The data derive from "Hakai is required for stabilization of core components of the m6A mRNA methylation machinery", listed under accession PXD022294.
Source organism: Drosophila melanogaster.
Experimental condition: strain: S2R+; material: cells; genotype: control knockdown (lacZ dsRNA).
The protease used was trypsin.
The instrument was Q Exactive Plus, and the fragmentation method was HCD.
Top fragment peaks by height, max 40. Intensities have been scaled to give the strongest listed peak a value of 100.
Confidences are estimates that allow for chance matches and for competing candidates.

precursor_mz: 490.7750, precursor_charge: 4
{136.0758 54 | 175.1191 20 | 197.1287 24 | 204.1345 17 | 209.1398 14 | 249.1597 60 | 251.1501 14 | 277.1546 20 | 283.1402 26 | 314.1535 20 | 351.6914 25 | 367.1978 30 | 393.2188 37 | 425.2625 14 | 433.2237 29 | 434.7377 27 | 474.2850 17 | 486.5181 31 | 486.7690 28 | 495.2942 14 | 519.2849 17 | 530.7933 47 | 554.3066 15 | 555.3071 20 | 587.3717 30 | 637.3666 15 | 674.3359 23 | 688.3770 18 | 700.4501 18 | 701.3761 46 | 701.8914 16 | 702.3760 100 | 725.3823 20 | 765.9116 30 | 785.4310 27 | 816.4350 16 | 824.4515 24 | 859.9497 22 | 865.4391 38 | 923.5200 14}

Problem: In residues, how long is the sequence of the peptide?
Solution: Length: 17 residues.

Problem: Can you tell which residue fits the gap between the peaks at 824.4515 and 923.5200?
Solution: Spacing 99.0685 -> valine (V), residue mass 99.0684.

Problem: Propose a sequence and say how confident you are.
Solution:
#1 KLSTEDLLHVVTEKYGK 0.99

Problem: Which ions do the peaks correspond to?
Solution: 136.0758 -> Imm-Y | 204.1345 -> y2 | 367.1978 -> y3 | 486.5181 -> precursor-NH3++++ | 486.7690 -> precursor-NH3++++ 13C | 495.2942 -> y4 | 519.2849 -> b9++ | 530.7933 -> y9++ | 674.3359 -> b6 | 725.3823 -> y6 | 765.9116 -> y13++ | 816.4350 -> y14++ | 824.4515 -> y7 | 859.9497 -> y15++ | 923.5200 -> y8

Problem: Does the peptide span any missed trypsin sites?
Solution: 2; cleavage was missed after K1 and K14.

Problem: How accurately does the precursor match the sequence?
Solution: Taking 490.7742 as the calculated m/z, the error equals +1.6 ppm.